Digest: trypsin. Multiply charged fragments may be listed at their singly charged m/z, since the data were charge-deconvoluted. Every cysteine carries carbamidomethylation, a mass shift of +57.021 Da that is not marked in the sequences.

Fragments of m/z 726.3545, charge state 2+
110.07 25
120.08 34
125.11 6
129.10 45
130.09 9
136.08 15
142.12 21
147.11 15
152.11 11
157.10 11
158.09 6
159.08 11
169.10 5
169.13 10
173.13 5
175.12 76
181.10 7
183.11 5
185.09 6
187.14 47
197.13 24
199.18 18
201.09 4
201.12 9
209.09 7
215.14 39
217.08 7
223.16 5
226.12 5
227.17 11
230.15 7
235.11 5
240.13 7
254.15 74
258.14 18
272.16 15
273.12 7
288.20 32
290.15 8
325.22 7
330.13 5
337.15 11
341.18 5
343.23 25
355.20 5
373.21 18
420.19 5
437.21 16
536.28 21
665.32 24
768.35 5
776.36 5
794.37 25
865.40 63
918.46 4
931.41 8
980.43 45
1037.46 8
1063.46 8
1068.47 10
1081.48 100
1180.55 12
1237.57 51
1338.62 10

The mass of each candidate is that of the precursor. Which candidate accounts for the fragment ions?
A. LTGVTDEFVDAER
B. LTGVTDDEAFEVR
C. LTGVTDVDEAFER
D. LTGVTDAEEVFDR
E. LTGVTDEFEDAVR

D, that is, LTGVTDAEEVFDR.

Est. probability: 99%
Explained peaks:
120.08,immonium F
129.10,internal-GV-CO
157.10,internal-GV
158.09,y1-NH3+
159.08,internal-TG
173.13,internal-VT-CO
175.12,y1+
183.11,internal-VT-H2O
187.14,a2+
197.13,b2-H2O+
201.09,internal-AE
201.12,internal-VT
215.14,b2+
217.08,internal-TD
240.13,internal-TGV-H2O
254.15,b3-H2O+
258.14,internal-TGV
272.16,b3+
273.12,y2-NH3+
290.15,y2+
330.13,internal-AEE
420.19,y3-NH3+
437.21,y3+
536.28,y4+
665.32,y5+
776.36,y6-H2O+
794.37,y6+
865.40,y7+
980.43,y8+
1063.46,y9-H2O+
1081.48,y9+
1180.55,y10+
1237.57,y11+
1338.62,y12+